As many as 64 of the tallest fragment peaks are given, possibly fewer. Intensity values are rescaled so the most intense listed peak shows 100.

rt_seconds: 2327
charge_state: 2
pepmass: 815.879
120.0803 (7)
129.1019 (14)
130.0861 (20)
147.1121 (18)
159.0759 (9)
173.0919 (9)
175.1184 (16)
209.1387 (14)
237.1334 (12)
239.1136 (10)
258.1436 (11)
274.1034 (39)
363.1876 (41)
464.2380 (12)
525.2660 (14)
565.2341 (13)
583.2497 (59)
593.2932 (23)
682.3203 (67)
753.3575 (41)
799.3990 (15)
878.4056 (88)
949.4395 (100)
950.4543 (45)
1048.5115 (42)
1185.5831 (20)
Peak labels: 147.11 -> y1 +K; 363.19 -> y3 +SE; 464.24 -> y4 +T; 878.41 -> y8; 949.44 -> y9 +A; 1048.51 -> y10 +V; 1185.58 -> y11 +H; 593.29 -> y11(2+); 159.08 -> b2 +SA; 274.10 -> b3 +D; 583.25 -> b6 +ATH; 682.32 -> b7 +V; 753.36 -> b8 +A; 129.10 -> y1-H2O; 130.09 -> y1-NH3; 258.14 -> y2-H2O; 565.23 -> b6-H2O; 173.09 -> int. AT; 209.14 -> int. HV-CO; 237.13 -> int. HV; 239.11 -> int. TH
Proposed sequence: SADATHVAPSETTSEK
Est. probability: 0.99
PTMs: none | Chemical formula: C66H107N19O29 | Theoretical neutral mass: 1629.7482 Da | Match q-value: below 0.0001 | Species: Glycine max

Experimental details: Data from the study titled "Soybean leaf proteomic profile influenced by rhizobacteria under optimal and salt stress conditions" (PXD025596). Origin (species): Glycine max. Experimental condition: material: leaf; setting: growth chamber, vermiculite; time: 28 days after planting. Digestion enzyme: trypsin. Instrument: Q Exactive HF.